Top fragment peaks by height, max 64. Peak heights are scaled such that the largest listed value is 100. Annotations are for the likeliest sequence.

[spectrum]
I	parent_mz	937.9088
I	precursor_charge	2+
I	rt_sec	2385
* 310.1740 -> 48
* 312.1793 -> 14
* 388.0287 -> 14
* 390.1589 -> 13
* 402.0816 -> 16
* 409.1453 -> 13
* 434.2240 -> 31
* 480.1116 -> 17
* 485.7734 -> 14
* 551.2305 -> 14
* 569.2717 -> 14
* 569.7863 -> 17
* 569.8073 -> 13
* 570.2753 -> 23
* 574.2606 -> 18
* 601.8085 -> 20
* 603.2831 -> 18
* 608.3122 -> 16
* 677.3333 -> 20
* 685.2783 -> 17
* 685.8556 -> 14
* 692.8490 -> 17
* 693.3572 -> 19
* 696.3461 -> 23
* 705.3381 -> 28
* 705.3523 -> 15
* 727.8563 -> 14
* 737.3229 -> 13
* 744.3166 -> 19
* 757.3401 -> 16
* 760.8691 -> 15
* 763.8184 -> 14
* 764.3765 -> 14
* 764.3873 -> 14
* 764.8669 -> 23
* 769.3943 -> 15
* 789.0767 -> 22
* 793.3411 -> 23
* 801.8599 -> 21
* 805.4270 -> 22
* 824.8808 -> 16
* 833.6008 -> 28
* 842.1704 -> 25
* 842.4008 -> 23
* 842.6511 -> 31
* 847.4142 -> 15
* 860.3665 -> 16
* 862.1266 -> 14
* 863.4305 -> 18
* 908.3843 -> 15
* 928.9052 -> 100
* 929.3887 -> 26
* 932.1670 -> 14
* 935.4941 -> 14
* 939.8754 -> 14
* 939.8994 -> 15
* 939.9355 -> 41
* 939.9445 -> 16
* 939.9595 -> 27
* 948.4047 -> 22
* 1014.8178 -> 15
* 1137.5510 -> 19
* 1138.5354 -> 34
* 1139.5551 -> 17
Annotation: 310.1740 y2+; 685.2783 y5+; 948.4047 b8+; 928.9052 precursor-H2O++; 929.3887 precursor-NH3++
Peptide candidates: {"ETGREPYDEIMEDYK": "possible, 60%"}
Neutral mass: 1873.803 Da

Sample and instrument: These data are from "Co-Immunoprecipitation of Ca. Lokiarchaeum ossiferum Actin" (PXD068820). The sample was taken from Candidatus Lokiarchaeum ossiferum. Mild formaldehyde crosslinking, detergent lysis, anti-Lokiactin or IgG magnetic-bead IP; on-bead LysC/trypsin digestion, C18 StageTips; nanoLC (Aurora C18, 60 min gradient) on timsTOF HT in DDA-PASEF mode; FragPipe label-free quantification. Experimental condition: material: formaldehyde-crosslinked cell lysate; treatment: anti-Lokiactin antibody pull-down; extract: immunoprecipitation, on-bead digest. Digested with trypsin. The data come from timsTOF HT.